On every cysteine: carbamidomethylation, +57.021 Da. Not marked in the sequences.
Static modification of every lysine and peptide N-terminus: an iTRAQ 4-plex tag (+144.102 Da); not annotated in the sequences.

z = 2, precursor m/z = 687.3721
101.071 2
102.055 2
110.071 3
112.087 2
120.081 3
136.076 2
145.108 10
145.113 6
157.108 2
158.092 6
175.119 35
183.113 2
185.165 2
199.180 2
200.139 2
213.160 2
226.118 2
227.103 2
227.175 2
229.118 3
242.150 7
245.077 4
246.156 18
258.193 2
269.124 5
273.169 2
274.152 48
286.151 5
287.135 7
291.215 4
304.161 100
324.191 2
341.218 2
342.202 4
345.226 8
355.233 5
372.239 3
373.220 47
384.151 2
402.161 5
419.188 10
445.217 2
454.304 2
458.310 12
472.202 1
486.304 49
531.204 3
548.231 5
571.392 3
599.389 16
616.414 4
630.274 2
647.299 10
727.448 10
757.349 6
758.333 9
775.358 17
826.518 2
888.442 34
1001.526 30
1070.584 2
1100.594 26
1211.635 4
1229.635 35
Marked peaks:
mz,ion
175.119,y1
304.161,y2
419.188,y3
548.231,y4
647.299,y5
775.358,y6
888.442,y7
1001.526,y8
1100.594,y9
274.152,b1
373.220,b2
486.304,b3
599.389,b4
727.448,b5
826.518,b6
1070.584,b8
157.108,y1-H2O
158.092,y1-NH3
286.151,y2-H2O
287.135,y2-NH3
402.161,y3-NH3
531.204,y4-NH3
630.274,y5-NH3
757.349,y6-H2O
758.333,y6-NH3
246.156,a1
345.226,a2
458.310,a3
571.392,a4
185.165,int VL-CO
199.180,int LL-CO
213.160,int VL
227.175,int LL
229.118,int VE
242.150,int LQ
245.077,int ED
341.218,int LQV
355.233,int LLQ
454.304,int VLLQ
472.202,int QVED
101.071,immonium Q
102.055,immonium E
112.087,immonium R-NH3
145.108,intact tag
Proposed sequence: EVLLQVEDER 0.99
Molecular formula: C56[13C]3H100N15[15N]O21; Calculated monoisotopic mass: 1372.7320 Da; Mass error: -1.7 ppm; Bond coverage: 9 of 9; Protein: Myosin-11 (Myh11, O08638); Residues: 1853-1862

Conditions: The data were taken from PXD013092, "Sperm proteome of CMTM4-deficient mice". Sample: Mus musculus. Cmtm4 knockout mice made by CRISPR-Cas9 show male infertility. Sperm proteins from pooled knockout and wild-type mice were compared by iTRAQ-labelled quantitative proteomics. Enzyme used for proteolysis: trypsin. Spectra were acquired on Q Exactive.